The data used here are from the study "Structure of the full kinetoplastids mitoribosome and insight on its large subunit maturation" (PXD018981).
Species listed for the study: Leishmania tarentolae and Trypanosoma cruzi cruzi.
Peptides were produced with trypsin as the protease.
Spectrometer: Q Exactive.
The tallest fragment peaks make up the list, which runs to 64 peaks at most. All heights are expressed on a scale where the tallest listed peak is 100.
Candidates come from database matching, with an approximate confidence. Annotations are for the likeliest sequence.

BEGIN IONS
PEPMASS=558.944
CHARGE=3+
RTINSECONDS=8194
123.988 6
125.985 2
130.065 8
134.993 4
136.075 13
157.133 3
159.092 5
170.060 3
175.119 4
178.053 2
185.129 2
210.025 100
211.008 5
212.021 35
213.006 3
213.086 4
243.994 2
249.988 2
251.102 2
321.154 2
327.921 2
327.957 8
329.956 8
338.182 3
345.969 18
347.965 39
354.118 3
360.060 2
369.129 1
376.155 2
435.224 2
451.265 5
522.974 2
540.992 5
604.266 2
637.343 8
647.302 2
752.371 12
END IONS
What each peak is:
- 175.119: y1 +R
- 338.182: y2 +Y
- 451.265: y3 +L
- 637.343: y4 +W
- 752.371: y5 +D
- 185.129: b2 +IA
- 435.224: b4 +YS
- 647.302: b6 +PD
- 321.154: y2-NH3
- 157.133: a2
- 136.075: immonium Y
- 159.092: immonium W
Candidates: {"IAYSPDYLDWLYR": "99%"}
Modified residues: none
Elemental formula: C81H111N17O22
Monoisotopic mass: 1673.8090 Da
Bond coverage: 8 of 12
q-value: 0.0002
Observed mass: 1673.810 Da